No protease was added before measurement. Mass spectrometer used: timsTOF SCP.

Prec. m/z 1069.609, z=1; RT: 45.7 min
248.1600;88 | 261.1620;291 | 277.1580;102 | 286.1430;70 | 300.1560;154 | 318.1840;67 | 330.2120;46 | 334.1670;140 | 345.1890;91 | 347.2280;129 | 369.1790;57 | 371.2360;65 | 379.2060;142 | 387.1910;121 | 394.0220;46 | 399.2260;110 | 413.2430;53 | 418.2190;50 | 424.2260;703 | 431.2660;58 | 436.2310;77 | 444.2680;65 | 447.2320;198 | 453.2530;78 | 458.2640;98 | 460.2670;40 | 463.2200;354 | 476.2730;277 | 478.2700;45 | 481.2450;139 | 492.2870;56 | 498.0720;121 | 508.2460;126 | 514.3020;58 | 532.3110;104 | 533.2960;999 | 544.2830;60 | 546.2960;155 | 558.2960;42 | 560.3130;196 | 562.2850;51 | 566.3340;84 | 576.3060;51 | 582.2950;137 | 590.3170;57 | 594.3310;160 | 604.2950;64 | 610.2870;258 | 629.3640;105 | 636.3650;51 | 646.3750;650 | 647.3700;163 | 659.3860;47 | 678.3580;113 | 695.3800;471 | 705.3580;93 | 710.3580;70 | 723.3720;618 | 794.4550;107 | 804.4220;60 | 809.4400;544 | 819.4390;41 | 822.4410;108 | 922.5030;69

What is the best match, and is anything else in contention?
FLYLGEVTK (high)

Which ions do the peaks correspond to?
248.1600 (y2), 261.1620 (b2), 277.1580 (LY internal), 286.1430 (GEV internal), 300.1560 (LGE internal), 347.2280 (y3), 387.1910 (GEVT internal), 399.2260 (LGEV internal), 424.2260 (b3), 458.2640 (y4-H2O), 463.2200 (YLGE internal), 476.2730 (y4), 533.2960 (y5), 566.3340 (a5), 576.3060 (b5-H2O), 594.3310 (b5), 629.3640 (y6-NH3), 646.3750 (y6), 647.3700 (y6 iso1), 695.3800 (a6), 705.3580 (b6-H2O), 723.3720 (b6), 794.4550 (a7), 804.4220 (b7-H2O), 809.4400 (y7), 822.4410 (b7)

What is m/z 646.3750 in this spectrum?
m/z 646.3750 = y6; the last 6 residues (LGEVTK), charge 1+.

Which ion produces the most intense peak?
The peak at m/z 533.2960 belongs to y5, i.e. the last 5 residues (GEVTK), charge 1+.